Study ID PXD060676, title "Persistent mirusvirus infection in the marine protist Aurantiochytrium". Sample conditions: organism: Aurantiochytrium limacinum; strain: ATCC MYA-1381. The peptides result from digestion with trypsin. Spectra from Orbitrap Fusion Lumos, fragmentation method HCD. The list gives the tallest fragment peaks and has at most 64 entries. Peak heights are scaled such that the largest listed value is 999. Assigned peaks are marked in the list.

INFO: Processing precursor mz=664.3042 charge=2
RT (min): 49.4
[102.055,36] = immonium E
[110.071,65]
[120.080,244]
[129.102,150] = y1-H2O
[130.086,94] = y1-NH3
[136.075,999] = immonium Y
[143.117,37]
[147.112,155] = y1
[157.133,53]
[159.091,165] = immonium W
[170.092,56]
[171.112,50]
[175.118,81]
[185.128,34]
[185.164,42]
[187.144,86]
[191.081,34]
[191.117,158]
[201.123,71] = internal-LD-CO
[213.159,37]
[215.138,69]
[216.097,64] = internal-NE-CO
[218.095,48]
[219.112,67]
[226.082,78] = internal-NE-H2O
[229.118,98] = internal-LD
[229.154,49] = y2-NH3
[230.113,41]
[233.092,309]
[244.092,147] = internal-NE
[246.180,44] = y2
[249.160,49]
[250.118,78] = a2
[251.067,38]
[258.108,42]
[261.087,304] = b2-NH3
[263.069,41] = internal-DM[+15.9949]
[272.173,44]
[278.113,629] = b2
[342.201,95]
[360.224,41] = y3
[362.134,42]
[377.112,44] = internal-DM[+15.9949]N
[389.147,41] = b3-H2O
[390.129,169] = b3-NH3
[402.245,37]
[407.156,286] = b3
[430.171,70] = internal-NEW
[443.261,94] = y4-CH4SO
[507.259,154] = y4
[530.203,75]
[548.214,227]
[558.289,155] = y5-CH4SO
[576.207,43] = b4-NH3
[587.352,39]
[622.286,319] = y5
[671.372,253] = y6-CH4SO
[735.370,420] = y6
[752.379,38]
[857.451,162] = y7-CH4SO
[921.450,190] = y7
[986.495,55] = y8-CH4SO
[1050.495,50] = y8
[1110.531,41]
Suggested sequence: YNEWLDM[+15.9949]NVK
Estimated probability: 99%
Formula: C59H86N14O19S; Precursor mass error: +1.8 ppm; Share of listed intensity explained: 72%; Order taken from the database: Y1-N2